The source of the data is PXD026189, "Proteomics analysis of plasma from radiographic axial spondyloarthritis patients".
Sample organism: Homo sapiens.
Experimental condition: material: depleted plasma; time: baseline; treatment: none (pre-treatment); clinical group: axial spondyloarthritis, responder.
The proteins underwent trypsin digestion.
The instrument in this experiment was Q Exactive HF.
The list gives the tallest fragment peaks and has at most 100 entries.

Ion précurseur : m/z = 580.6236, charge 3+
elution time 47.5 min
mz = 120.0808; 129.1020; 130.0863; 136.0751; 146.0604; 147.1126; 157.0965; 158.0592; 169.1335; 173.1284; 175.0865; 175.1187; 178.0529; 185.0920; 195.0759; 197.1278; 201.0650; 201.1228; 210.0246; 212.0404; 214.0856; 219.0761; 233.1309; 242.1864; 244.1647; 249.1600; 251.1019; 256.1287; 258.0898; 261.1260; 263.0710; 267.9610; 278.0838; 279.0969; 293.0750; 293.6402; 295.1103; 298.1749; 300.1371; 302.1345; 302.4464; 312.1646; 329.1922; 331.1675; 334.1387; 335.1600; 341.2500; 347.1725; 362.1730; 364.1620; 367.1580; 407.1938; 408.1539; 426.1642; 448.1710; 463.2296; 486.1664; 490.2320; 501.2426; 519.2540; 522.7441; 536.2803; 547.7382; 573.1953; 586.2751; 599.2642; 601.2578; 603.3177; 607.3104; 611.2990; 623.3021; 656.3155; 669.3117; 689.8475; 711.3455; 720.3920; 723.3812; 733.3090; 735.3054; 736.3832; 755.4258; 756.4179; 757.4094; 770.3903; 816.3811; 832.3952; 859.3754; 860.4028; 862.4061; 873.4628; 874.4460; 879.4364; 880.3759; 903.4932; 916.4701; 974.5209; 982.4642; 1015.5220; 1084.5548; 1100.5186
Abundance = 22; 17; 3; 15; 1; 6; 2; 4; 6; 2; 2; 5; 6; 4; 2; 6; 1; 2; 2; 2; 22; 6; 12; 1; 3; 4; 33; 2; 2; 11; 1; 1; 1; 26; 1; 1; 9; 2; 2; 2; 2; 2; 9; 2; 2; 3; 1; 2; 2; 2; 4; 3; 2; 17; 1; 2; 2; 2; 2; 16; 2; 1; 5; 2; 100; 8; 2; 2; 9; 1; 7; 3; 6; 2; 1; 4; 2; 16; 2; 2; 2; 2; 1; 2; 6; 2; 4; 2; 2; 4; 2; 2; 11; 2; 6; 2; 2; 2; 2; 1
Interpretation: M[+15.9949]LTPEHVFIHPGW[+31.9898]K (70%)
Measured neutral mass: 1738.849 Da
Peak assignments:
120.08 Imm-F
129.10 y1-H2O
519.25 y4
233.13 a2
261.13 b2
197.13 b2-CH4SO
147.11 y1
916.47 y7
130.09 y1-NH3
656.32 y5
689.85 y11++
347.17 y2-H2O
362.17 b3
298.17 b3-CH4SO
1084.55 b9
501.24 y4-H2O
1015.52 y8
611.30 b10++